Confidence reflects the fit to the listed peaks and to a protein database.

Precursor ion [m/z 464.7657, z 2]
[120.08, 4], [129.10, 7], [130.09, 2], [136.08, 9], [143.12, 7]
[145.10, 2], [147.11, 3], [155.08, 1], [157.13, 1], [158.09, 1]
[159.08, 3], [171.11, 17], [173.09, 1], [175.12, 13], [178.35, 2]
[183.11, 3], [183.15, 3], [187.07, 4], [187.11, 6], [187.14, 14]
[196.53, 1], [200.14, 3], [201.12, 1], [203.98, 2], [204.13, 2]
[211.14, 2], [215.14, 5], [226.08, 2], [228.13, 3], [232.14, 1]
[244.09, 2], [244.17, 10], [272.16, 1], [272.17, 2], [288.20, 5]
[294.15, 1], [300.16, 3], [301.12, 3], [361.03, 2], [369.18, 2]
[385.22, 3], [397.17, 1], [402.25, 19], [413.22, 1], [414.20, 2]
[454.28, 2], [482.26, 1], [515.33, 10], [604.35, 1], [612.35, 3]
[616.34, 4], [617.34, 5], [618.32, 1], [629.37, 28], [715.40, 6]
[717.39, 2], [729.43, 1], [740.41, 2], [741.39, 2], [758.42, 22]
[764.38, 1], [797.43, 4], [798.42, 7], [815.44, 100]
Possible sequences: {"ADLNINLR": 0.45, "ADLINNLR": 0.30, "something else": 0.25}
The peaks leave doubt about the order of one residue pair.
Fragment annotation for the leading candidate:
| m/z | ion |
|---|---|
| 629.37 | y5 |
| 402.25 | y3 |
| 175.12 | y1 |
| 515.33 | y4 |
| 288.20 | y2 |
| 187.07 | b2 |
| 385.22 | y3-NH3 |
| 612.35 | y5-NH3 |
| 300.16 | b3 |
| 159.08 | a2 |
| 414.20 | b4 |
| 158.09 | y1-NH3 |
| 272.16 | a3 |
| 397.17 | b4-NH3 |

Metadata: The origin of the sample is Homo sapiens. Experimental condition: strain: A375 melanoma cell line; material: cells; extract: streptavidin enrichment of biotinylated proteins. Digestion protease: trypsin. Instrument = Q Exactive; fragmentation = HCD.